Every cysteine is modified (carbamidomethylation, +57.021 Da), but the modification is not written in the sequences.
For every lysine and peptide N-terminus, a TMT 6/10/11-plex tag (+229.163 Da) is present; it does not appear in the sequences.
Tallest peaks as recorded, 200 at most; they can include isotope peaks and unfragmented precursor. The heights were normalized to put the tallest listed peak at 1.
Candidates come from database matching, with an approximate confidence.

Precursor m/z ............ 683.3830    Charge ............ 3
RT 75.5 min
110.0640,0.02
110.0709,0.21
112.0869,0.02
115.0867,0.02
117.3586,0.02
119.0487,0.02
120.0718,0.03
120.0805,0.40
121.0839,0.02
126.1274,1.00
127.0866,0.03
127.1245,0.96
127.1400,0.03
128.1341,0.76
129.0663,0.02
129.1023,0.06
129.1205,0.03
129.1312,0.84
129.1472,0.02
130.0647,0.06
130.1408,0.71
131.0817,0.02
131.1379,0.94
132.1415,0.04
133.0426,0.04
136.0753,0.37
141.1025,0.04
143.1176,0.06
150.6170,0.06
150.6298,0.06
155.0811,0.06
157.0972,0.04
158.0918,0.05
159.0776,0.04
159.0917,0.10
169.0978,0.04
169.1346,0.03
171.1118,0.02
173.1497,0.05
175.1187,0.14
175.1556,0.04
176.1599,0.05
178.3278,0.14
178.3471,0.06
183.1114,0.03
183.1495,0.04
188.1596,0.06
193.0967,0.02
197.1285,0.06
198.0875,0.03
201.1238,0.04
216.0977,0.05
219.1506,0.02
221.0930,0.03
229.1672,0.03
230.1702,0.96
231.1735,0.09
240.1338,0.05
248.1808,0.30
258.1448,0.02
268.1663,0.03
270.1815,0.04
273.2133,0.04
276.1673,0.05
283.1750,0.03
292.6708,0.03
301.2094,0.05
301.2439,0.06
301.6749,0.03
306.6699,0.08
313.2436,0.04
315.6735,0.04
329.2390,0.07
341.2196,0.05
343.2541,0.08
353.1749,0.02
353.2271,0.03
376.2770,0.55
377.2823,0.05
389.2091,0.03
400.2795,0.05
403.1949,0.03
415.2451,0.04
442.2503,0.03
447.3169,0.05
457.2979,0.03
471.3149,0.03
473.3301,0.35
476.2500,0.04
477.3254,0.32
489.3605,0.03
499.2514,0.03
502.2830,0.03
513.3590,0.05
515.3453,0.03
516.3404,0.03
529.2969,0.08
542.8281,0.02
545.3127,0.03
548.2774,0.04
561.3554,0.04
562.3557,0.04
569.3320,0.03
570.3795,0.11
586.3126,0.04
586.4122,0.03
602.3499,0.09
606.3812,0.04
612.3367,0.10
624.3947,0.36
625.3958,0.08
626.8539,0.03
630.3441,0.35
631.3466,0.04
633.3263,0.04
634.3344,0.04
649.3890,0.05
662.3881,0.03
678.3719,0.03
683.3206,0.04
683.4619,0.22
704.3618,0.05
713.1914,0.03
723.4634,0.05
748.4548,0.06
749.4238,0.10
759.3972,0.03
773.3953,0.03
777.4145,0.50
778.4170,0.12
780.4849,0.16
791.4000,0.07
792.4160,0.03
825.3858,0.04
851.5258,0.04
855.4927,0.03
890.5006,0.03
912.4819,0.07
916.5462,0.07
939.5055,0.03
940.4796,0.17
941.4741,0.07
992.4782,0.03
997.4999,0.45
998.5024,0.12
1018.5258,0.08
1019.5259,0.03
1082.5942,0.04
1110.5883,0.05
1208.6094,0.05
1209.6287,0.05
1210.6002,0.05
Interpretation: ANNTFYGLSAGVFTK
Confidence: 0.99
Modifications: only the fixed ones | Precursor mass error: +6.2 ppm | Bonds covered: 13 of 14 | Taxon: Homo sapiens
Peak labels:
126.1274,reporter
127.1245,reporter
230.1702,intact tag
131.1379,reporter
129.1312,reporter
128.1341,reporter
130.1408,reporter
376.2770,y1+
777.4145,b5+
997.4999,b7+
120.0805,immonium F
136.0753,immonium Y
624.3947,y3+
630.3441,b4+
477.3254,y2+
940.4796,b6+
780.4849,y5+
998.5024,b7+ iso1
778.4170,b5+ iso1
612.3367,b4-H2O+
749.4238,a5+
231.1735,intact tag iso1
602.3499,a4+
625.3958,y3+ iso1
529.2969,b3+
912.4819,a6+
143.1176,int(GL-CO)
129.1023,int(GV-CO)
301.2094,b1+
1110.5883,b8+
216.0977,int(NT)
240.1338,int(GLS-H2O)
723.4634,y4+
377.2823,y1+ iso1
606.3812,y3-H2O+
631.3466,b4+ iso1
201.1238,int(LS)
273.2133,a1+
159.0776,int(SA)
132.1415,reporter iso1
1082.5942,a8+
157.0972,int(GV)
851.5258,y6+
759.3972,b5-H2O+
353.2271,y4-H2O++
198.0875,int(NT-H2O)
127.1400,reporter
221.0930,int(YG)
258.1448,int(GLS)
171.1118,int(GL)
193.0967,int(YG-CO)
121.0839,immonium F iso1
131.0817,int(SA-CO)
129.0663,int(AG)

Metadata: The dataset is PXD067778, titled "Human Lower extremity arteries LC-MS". Source organism: Homo sapiens. Experimental condition: material: lower extremity artery. enzyme=trypsin. The fragmentation method was HCD, and the measurements were made on TripleTOF 5600.